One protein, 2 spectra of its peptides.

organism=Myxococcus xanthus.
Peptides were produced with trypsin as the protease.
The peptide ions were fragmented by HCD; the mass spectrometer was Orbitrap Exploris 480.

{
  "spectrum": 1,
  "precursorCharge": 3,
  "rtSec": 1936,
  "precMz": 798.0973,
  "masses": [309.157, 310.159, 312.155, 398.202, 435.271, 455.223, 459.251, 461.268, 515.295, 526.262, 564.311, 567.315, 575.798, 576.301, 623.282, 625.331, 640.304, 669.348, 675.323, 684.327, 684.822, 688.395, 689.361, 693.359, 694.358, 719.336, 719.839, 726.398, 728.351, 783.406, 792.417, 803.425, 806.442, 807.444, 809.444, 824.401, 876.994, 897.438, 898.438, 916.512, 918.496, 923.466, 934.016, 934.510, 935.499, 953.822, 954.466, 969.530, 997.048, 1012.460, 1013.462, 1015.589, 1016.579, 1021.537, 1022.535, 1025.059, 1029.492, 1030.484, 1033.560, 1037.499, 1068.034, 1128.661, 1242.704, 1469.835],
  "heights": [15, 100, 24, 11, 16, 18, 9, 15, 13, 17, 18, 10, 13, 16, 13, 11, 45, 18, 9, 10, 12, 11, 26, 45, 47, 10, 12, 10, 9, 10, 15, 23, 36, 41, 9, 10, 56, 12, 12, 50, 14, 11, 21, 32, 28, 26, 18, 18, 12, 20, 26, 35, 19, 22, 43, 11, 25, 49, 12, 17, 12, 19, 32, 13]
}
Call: PTQQANPSVNLNLVLDQVAKDK - 99%
Interpreted peaks:
309.16,b3-18
398.20,int(NPSV)
455.22,b4
461.27,y4
526.26,b5
623.28,b6-17
625.33,int(PSVNLN)
640.30,b6
688.40,y6
719.34,b7-18
792.42,precursor-17^3
803.43,y7
824.40,b8
876.99,y16^2
916.51,y8
923.47,b9
934.02,y17^2
934.51,y17^2 M+1
969.53,y18^2
1015.59,y9
1025.06,y19-17^2
1033.56,y19^2
1037.50,b10
1128.66,y10
1242.70,y11
1469.84,y13

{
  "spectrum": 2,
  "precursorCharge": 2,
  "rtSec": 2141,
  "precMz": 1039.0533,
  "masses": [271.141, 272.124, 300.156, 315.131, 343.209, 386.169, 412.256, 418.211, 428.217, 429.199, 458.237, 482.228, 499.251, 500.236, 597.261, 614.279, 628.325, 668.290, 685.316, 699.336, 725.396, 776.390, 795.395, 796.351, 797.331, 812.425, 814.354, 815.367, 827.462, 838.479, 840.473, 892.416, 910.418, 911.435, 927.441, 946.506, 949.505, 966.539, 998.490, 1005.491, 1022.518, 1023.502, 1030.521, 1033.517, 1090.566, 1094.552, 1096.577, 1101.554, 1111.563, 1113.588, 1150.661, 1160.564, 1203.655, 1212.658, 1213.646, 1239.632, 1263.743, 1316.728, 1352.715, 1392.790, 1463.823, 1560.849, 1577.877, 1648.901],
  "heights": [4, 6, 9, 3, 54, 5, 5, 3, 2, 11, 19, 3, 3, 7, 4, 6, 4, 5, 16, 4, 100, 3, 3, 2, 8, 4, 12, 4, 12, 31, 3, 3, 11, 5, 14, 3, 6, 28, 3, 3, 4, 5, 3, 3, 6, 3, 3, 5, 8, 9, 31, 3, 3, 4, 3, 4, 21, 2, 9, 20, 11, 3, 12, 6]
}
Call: DIAEANAELLAQLPGIDPAR - 99%
Interpreted peaks:
272.12,int(AEA)
300.16,b3
315.13,int(EAN)
343.21,y3
386.17,int(AEAN)
428.22,int(NAEL)
429.20,b4
458.24,y4
482.23,b5-18
500.24,b5
614.28,b6
668.29,b7-17
685.32,b7
725.40,y7
796.35,b8-18
797.33,b8-17
814.35,b8
838.48,y8
910.42,b9-17
927.44,b9
949.51,y9-17
966.54,y9
1022.52,b10-18
1023.50,b10-17
1111.56,b11
1150.66,y11
1239.63,b12
1263.74,y12
1352.72,b13
1392.79,y13
1463.82,y14
1560.85,y15-17
1577.88,y15
1648.90,y16

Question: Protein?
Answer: Transcription termination/antitermination protein NusA (nusA, A0AAE6KRH6).

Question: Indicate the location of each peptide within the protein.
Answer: PTQQANPSVNLNLVLDQVAKDK (2-23), DIAEANAELLAQLPGIDPAR (413-432).

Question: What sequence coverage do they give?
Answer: The covered part amounts to 42 of 566 residues (7%).